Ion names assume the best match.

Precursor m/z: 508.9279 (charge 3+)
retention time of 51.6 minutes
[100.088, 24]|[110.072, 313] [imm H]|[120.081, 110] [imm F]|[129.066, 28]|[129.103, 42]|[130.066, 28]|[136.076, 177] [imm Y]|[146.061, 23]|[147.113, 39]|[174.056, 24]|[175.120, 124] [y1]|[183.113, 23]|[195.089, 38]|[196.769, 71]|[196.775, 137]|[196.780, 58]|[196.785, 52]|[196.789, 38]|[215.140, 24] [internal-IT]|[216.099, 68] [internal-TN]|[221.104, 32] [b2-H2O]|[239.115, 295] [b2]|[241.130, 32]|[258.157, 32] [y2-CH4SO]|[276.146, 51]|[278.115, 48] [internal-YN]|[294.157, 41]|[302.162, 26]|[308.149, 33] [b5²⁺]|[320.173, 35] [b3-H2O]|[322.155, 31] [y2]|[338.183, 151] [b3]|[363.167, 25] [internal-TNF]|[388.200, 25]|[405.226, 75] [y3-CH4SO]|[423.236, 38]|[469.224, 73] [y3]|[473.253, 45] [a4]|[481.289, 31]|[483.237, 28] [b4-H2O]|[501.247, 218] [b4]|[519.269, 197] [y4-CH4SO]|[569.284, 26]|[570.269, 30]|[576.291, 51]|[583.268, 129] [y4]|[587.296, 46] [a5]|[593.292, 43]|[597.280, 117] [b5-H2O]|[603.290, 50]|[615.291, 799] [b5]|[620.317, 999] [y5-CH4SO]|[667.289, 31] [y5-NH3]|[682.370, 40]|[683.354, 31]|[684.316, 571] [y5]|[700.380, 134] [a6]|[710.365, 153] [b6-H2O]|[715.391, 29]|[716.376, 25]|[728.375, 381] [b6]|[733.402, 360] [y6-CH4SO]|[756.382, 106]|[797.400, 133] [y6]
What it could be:
#1 HTVYNIITNFM(+15.99)R, high, 99%
Formula: C68H105N19O19S
Calculated mass: 1523.7555 Da
Explained intensity: 82%
Bond coverage: 10 of 11

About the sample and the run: The specimen is from Homo sapiens. Conditions of this sample: strain: HEK293; material: cells; fraction: 13. Proteolysis was carried out with trypsin. Dissociation method: HCD.